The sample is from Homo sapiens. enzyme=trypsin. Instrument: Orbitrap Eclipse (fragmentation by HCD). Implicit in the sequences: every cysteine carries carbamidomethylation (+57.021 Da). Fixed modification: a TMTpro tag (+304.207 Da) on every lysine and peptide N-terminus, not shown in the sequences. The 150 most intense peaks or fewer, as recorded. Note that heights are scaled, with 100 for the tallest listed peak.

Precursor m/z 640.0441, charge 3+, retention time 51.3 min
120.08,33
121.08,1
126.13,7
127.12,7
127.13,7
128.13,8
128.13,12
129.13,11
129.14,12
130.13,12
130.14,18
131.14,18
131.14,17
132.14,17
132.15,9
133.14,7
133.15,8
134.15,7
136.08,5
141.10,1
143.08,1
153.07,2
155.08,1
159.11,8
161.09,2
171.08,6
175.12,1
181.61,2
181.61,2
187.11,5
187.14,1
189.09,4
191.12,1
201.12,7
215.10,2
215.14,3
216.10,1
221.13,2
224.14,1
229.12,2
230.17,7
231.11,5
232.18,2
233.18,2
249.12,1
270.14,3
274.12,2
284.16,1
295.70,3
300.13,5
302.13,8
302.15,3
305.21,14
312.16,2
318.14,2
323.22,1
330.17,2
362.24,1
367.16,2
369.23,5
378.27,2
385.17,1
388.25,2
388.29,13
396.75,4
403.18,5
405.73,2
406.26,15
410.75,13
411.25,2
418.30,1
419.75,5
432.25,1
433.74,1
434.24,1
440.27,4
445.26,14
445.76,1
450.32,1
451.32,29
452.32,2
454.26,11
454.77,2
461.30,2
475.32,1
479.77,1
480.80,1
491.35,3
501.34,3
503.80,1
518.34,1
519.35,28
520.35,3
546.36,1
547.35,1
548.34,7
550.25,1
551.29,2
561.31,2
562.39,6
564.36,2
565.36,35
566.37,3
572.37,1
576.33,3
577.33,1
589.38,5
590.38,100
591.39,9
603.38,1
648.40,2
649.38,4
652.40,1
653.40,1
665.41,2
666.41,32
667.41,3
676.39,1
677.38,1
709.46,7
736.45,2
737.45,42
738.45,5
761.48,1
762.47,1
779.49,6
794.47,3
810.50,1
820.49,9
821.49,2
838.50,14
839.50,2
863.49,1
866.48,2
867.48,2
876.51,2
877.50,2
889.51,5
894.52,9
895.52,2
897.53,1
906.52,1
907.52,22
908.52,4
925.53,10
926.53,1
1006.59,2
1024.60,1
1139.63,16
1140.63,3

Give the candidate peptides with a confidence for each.
1. TLAFTSVDLTNK	0.99

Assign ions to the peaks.
451.32  y1 +K
565.36  y2 +N
666.41  y3 +T
779.49  y4 +L
894.52  y5 +D
406.26  b1 +T
519.35  b2 +L
590.38  b3 +A
737.45  b4 +F
838.50  b5 +T
925.53  b6 +S
1024.60  b7 +V
1139.63  b8 +D
547.35  y2-18
548.34  y2-17
648.40  y3-18
649.38  y3-17
761.48  y4-18
762.47  y4-17
876.51  y5-18
877.50  y5-17
501.34  b2-18
572.37  b3-18
820.49  b5-18
907.52  b6-18
1006.59  b7-18
378.27  a1
491.35  a2
562.39  a3
709.46  a4
810.50  a5
897.53  a6
159.11  SV-28 internal
161.09  TS-28 internal
171.08  TS-18 internal
187.11  SV internal
187.14  LT-28 internal
189.09  TS internal
201.12  DL-28 internal
215.10  VD internal
215.14  LT internal
216.10  TN internal
221.13  FT-28 internal
229.12  DL internal
231.11  FT-18 internal
249.12  FT internal
302.13  SVD internal
312.16  DLT-18 internal
330.17  DLT internal
403.18  TSVD internal
120.08  F immonium
305.21  whole tag
126.13  tag reporter
127.12  tag reporter
127.13  tag reporter
128.13  tag reporter
128.13  tag reporter
129.13  tag reporter
129.14  tag reporter
130.13  tag reporter
130.14  tag reporter
131.14  tag reporter
131.14  tag reporter
132.14  tag reporter
132.15  tag reporter
133.14  tag reporter
133.15  tag reporter
134.15  tag reporter
121.08  F immonium M+1
452.32  y1 M+1
520.35  b2 M+1
566.37  y2 M+1
591.39  b3 M+1
667.41  y3 M+1
738.45  b4 M+1
821.49  b5-18 M+1
839.50  b5 M+1
895.52  y5 M+1
908.52  b6-18 M+1
926.53  b6 M+1
1140.63  b8 M+1

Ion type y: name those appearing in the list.
y1, y2, y3, y4 and y5.

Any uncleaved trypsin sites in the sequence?
The peptide contains none.

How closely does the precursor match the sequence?
+1.9 ppm, based on a calculated m/z of 640.0429.